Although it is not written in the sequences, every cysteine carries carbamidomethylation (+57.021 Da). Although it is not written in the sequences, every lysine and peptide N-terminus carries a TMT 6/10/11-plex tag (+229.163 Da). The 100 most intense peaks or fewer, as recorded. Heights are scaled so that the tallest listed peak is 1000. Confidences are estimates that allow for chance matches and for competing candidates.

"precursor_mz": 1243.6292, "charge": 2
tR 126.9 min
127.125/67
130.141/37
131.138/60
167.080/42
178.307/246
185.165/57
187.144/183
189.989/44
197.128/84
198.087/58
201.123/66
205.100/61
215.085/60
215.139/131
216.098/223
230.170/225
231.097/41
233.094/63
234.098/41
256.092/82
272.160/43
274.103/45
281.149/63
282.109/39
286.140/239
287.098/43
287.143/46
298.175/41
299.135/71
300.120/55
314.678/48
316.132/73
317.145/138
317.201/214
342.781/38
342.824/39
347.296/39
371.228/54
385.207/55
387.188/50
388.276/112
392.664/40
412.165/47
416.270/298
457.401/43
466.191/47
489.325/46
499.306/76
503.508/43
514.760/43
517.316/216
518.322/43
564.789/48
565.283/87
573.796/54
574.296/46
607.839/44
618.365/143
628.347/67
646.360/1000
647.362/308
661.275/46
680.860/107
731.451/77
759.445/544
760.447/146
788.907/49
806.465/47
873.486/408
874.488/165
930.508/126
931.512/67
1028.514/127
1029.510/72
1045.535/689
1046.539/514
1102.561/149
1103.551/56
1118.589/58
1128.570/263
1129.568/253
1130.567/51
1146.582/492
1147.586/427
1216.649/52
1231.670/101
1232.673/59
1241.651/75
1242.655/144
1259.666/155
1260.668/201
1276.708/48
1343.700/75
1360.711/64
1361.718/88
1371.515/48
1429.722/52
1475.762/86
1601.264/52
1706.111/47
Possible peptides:
1) SVTELNGDTITNTMTLGDIVY [99%]
Formula: C104[13C]4H177N24[15N]O39S | Calculated monoisotopic mass: 2485.2461 Da | Precursor error: -0.9 ppm | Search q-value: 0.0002 | Taxon: Mus musculus | Peptide ends: one end was not made by the enzyme
Ion assignments:
mz,ion
127.125,tag reporter
130.141,tag reporter
131.138,tag reporter
187.144,internal-TI-CO
197.128,internal-TI-H2O
198.087,internal-TN-H2O
201.123,internal-VT
205.100,internal-TM-CO
215.085,internal-TM-H2O
215.139,internal-TI
216.098,internal-TN
230.170,cleaved tag
231.097,internal-TE
233.094,internal-TM
256.092,internal-GDT-H2O
272.160,internal-TLG
274.103,internal-GDT
281.149,y2
286.140,internal-LGD
287.098,internal-NGD
287.143,internal-LGD isotope
299.135,internal-TNT-H2O
317.145,internal-TNT
317.201,b1
385.207,internal-GDIV
387.188,internal-GDTI
388.276,a2
416.270,b2
489.325,a3
499.306,b3-H2O
517.316,b3
518.322,b3 isotope
618.365,a4
628.347,b4-H2O
646.360,b4
647.362,b4 isotope
731.451,a5
759.445,b5
760.447,b5 isotope
873.486,b6
874.488,b6 isotope
930.508,b7
931.512,b7 isotope
1028.514,b8-NH3
1029.510,b8-NH3 isotope
1045.535,b8
1046.539,b8 isotope
1118.589,a9
1128.570,b9-H2O
1129.568,b9-H2O isotope
1130.567,b9-H2O 2nd isotope
1146.582,b9
1147.586,b9 isotope
1231.670,a10
1232.673,a10 isotope
1241.651,b10-H2O
1259.666,b10
1260.668,b10 isotope
1360.711,b11
1361.718,b11 isotope

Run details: Species sampled: Mus musculus. Sample details: material: jejunal tissue. enzyme=trypsin. How were the spectra acquired? On Orbitrap Fusion Lumos, using HCD.